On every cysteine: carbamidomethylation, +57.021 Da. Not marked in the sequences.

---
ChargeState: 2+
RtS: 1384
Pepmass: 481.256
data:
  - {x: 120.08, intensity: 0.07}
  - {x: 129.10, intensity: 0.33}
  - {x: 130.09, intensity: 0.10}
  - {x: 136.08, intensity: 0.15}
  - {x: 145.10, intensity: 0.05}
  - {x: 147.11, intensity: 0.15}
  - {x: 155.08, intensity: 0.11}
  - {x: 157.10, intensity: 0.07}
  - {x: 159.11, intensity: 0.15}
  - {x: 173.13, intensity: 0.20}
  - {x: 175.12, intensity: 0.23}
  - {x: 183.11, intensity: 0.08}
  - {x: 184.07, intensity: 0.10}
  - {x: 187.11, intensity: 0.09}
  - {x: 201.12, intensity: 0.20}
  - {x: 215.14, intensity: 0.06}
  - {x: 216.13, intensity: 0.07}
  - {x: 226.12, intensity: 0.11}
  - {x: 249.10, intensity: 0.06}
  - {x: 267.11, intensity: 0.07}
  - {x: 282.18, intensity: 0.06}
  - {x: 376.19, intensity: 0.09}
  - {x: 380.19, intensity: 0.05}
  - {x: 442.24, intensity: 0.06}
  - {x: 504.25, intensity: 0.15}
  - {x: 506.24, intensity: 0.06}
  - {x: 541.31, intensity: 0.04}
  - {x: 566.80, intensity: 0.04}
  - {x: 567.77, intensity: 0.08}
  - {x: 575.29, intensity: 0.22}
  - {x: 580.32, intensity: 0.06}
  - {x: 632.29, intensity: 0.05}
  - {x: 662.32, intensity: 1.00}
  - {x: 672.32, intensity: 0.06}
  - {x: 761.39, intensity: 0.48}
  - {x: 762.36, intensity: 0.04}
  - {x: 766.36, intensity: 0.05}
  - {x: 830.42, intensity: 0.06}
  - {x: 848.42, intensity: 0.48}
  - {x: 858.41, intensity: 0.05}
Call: LSVSAQNSR
Reliability: confident, 99%
Other possibilities: none found
Elemental formula: C38H68N14O15
Matched intensity: 62%
Bond coverage: 7 of 8
Protein: Proline-rich basic protein 1 (PROB1, E7EW31)
Location: 71-79
Species: Homo sapiens
Observed mass: 960.497 Da
Fragment ions: y1+ 175.12, y3+ 376.19, y4+ 504.25, y5+ 575.29, y6+ 662.32, y7+ 761.39, y8+ 848.42, b2+ 201.12, y8-H2O+ 830.42, b2-H2O+ 183.11, b3-H2O+ 282.18, a2+ 173.13, internal SV-CO 159.11, internal SV 187.11

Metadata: Taxonomy: Homo sapiens. Sample conditions: clinical group: histologically normal; time: fetal; material: heart; extract: basic reversed-phase peptide fractionation; method: basic reversed-phase fractionation, LTQ Orbitrap Elite; fraction: 09. The proteins had been digested by trypsin. Note that fragmentation was by HCD.